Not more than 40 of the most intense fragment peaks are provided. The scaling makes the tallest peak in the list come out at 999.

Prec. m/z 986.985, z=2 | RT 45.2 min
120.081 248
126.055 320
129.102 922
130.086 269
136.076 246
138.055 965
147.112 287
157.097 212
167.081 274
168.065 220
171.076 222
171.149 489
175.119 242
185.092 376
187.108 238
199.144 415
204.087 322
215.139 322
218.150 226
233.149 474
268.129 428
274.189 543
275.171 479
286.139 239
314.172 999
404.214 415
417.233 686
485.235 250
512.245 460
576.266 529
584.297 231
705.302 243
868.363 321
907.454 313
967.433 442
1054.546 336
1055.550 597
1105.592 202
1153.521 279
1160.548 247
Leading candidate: VVDVGGGVHSVVYEGDEGAK (0.99)
PTMs: none
Formula: C85H133N23O31
Measured neutral mass: 1971.955 Da
Residues whose order the peaks leave open: V4-G7, V8-H9, G15-D16
Assignments: 314.17 [b3+] | 129.10 [y1-H2O+] | 576.27 [y6+] | 171.15 [a2+] | 275.17 [y3+] | 967.43 [y9+] | 199.14 [b2+] | 404.21 [y4+] | 868.36 [y8+] | 907.45 [b10+] | 147.11 [y1+] | 1153.52 [y11+] | 130.09 [y1-NH3+] | 136.08 [imm. Y] | 705.30 [y7+] | 187.11 [internal-SV] | 584.30 [b7+] | 218.15 [y2+] | 157.10 [internal-VG] | 1105.59 [b12+]

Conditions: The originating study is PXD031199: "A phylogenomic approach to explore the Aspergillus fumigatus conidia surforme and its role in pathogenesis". Digestion enzyme: trypsin. The peptides were measured on Q Exactive HF.